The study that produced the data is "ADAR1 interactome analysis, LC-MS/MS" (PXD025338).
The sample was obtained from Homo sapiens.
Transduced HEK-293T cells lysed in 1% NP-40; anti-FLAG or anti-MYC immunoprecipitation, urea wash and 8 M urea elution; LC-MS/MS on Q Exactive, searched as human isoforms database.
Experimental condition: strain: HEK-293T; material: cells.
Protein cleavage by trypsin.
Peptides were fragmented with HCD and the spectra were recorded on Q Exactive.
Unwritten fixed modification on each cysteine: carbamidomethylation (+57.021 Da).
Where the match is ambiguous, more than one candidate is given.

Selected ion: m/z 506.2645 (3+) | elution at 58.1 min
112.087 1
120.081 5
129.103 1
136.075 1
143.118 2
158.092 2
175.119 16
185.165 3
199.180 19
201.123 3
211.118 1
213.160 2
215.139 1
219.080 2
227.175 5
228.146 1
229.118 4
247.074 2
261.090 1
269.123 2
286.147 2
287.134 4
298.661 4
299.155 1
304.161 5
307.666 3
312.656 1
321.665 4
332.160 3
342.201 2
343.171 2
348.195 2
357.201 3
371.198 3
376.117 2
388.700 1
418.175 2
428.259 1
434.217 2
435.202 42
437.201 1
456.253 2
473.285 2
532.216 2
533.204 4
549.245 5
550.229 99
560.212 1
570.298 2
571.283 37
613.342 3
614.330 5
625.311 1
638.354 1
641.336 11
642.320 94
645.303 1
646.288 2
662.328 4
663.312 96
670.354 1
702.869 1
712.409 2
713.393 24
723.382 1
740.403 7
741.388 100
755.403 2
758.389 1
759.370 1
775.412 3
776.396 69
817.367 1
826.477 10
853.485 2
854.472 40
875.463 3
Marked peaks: {"175.119": "y(1)", "304.161": "y(2)", "435.202": "y(3)", "550.229": "y(4)", "663.312": "y(5)", "332.160": "y(5) 2+", "776.396": "y(6)", "388.700": "y(6) 2+", "875.463": "y(7)", "228.146": "b(2)", "343.171": "b(3)", "456.253": "b(4)", "571.283": "b(5)", "286.147": "b(5) 2+", "642.320": "b(6)", "321.665": "b(6) 2+", "741.388": "b(7)", "371.198": "b(7) 2+", "854.472": "b(8)", "158.092": "y(1)-NH3", "287.134": "y(2)-NH3", "418.175": "y(3)-NH3", "532.216": "y(4)-H2O", "533.204": "y(4)-NH3", "645.303": "y(5)-H2O", "646.288": "y(5)-NH3", "758.389": "y(6)-H2O", "759.370": "y(6)-NH3", "211.118": "b(2)-NH3", "312.656": "b(6)-H2O 2+", "428.259": "a(4)", "713.393": "a(7)", "826.477": "a(8)", "185.165": "internal-VL-CO", "199.180": "internal-LI-CO", "201.123": "internal-DI-CO", "213.160": "internal-VL", "219.080": "internal-DM-CO", "227.175": "internal-LI", "229.118": "internal-DI", "247.074": "internal-DM", "261.090": "internal-ME", "342.201": "internal-LID", "376.117": "internal-DME", "112.087": "immonium R-NH3"}
Candidates, best first:
1) ARDIN(deam)AVLIDMER (confidence 99%)
Modified residues: deamidation on N5 | Precursor error: +0.1 ppm | Share of listed intensity explained: 90% | Residues whose order the peaks leave open: A1-R2